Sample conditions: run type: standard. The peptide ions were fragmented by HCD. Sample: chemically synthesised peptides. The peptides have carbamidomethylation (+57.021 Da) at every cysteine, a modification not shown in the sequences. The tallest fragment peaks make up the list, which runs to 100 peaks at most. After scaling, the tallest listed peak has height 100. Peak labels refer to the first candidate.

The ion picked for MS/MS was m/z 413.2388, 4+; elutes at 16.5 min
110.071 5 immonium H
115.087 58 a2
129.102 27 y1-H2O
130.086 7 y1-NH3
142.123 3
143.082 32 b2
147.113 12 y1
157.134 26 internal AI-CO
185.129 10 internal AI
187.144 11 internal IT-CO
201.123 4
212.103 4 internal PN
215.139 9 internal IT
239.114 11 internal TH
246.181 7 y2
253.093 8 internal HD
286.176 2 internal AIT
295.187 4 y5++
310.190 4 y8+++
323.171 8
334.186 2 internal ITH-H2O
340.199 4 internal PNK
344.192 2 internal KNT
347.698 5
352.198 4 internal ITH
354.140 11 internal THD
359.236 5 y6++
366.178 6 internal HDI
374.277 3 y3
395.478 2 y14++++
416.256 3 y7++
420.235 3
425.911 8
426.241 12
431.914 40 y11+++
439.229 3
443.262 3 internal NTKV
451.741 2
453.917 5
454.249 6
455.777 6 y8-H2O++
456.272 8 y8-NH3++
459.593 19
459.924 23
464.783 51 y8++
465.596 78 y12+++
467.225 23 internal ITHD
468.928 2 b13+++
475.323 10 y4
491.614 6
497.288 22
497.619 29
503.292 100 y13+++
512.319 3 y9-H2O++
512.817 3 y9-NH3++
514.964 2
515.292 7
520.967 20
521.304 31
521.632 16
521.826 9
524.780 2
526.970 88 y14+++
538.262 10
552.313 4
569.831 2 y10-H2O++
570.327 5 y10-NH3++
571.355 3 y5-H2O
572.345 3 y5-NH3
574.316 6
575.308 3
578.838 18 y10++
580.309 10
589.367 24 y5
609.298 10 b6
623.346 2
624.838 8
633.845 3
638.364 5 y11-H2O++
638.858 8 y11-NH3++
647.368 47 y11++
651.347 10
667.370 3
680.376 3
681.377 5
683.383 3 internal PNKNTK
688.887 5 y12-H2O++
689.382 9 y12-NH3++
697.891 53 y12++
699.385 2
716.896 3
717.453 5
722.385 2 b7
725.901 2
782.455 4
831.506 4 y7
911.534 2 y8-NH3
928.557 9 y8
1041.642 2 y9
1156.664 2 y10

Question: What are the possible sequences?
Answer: AAITHDIPNKNTKVK
Confidence in the match: very strong, 99%